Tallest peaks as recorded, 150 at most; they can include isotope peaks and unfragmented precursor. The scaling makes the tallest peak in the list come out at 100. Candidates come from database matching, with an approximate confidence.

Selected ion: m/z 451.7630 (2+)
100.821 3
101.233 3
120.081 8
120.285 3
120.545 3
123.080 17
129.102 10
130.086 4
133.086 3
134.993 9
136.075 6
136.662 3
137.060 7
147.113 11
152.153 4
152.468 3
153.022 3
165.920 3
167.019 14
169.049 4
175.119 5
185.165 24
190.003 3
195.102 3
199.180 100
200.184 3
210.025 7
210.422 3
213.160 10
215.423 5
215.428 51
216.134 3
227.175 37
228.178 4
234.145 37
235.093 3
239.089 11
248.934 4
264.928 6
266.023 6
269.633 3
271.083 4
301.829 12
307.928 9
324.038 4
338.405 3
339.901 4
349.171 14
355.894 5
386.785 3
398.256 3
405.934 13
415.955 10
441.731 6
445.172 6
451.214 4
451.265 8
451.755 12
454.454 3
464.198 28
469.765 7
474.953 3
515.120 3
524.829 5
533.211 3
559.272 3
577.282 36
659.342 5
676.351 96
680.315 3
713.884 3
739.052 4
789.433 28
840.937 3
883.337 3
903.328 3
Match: ILVIDDSK (almost certain, 99%)
Mods: none; Molecular formula: C40H71N9O14; Theoretical neutral mass: 901.5120 Da; Error: -0.7 ppm; Share of listed intensity explained: 55%; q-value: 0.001; Source protein: CheY subfamily (slr2024, P73243); Protein's organism: Synechocystis sp.
Peaks accounted for:
129.102	y1-H2O
130.086	y1-NH3
147.113	y1
185.165	internal LV-CO
199.180	a2
200.184	a2 isotope
213.160	internal LV
216.134	y2-H2O
227.175	b2
228.178	b2 isotope
234.145	y2
349.171	y3
464.198	y4
559.272	y5-H2O
577.282	y5
676.351	y6
789.433	y7

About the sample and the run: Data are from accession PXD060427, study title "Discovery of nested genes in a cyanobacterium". The sample was sourced from Synechocystis sp. PCC 6803. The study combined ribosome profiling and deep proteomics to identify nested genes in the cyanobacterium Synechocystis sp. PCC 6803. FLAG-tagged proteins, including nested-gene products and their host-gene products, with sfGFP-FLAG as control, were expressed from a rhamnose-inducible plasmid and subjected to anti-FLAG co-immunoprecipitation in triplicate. The sample: strain: PCC 6803 wild type; material: cells; genotype: wild type carrying rhamnose-inducible FLAG-tagged protein plasmid; medium: CD medium, high-density cultivation; time: 24 h after rhamnose induction; extract: anti-FLAG co-immunoprecipitation eluate. enzyme=trypsin. Spectra from Q Exactive HF. Peaks come from MaxQuant's processed lists, in which most multiply charged fragments are given as 1+.